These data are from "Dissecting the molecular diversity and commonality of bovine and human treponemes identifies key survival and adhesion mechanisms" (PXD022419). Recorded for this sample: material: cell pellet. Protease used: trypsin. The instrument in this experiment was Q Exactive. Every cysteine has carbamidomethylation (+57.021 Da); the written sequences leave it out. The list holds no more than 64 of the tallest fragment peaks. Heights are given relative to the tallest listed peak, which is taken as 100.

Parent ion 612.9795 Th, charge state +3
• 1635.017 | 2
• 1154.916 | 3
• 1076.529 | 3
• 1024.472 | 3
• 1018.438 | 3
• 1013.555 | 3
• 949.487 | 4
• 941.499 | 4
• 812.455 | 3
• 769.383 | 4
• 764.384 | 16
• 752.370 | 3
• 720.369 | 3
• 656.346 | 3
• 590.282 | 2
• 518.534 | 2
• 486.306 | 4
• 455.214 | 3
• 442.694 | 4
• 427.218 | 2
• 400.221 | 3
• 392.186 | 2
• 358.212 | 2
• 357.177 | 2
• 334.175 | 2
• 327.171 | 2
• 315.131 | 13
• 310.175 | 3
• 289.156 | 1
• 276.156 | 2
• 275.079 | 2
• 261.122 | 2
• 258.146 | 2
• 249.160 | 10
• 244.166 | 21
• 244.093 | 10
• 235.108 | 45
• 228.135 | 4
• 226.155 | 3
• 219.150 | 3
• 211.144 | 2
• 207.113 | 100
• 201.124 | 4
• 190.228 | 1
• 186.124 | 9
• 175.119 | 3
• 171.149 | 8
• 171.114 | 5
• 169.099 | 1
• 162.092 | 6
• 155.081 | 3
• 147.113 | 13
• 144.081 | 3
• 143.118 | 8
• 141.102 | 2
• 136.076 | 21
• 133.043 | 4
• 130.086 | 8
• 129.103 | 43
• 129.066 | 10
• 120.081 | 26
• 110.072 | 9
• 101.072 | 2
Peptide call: SFVAGADIAEM[+15.9949]KDKNPK (highly likely)
Modified residues: oxidation on M11; Elemental formula: C79H129N21O27S; Monoisotopic mass: 1835.9087 Da; Precursor error: +4.3 ppm; Bond coverage: 7 of 16; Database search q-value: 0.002
Interpreted peaks: {"y1 +K": 147.113, "y2 +P": 244.166, "y3 +N": 358.212, "y4 +K": 486.306, "y9": 1076.529, "y14^2": 752.370, "b2 +SF": 235.108, "b3 +V": 334.175, "y1-H2O": 129.103, "y1-NH3": 130.086, "y2-H2O": 226.155, "a2": 207.113, "int. AG-CO": 101.072, "int. AG": 129.066, "int. VA-CO": 143.118, "int. VA": 171.114, "int. VAG": 228.135, "int. GAD": 244.093, "int. AGAD": 315.131, "int. GADI": 357.177, "immonium F": 120.081}